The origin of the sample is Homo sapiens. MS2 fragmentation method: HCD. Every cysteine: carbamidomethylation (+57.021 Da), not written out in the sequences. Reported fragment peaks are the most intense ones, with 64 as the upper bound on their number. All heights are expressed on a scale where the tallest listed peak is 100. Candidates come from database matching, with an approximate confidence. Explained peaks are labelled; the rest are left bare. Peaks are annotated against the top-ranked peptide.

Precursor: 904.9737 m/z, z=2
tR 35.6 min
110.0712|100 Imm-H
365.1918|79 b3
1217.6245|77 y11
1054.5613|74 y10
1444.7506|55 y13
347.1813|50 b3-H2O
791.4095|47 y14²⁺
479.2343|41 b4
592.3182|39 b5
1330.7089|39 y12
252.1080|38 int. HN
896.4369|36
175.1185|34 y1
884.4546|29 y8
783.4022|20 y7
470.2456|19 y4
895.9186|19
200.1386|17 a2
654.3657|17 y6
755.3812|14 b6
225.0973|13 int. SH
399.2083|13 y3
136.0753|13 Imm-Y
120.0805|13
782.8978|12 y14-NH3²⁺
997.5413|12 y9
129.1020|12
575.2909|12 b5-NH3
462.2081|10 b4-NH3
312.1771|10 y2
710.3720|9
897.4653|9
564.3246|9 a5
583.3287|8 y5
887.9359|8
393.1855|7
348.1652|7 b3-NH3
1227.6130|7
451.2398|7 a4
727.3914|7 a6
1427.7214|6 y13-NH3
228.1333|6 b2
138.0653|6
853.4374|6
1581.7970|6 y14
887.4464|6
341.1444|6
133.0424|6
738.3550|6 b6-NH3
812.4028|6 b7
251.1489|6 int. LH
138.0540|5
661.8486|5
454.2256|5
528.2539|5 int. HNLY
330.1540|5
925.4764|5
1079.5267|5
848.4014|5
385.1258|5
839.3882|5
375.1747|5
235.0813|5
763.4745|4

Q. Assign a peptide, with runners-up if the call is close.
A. NLHNLYGLTEAIASHR (confidence 99%)

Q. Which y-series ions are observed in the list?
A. y1, y2, y3, y4, y5, y6, y7, y8, y9, y10, y11, y12, y13 and y14.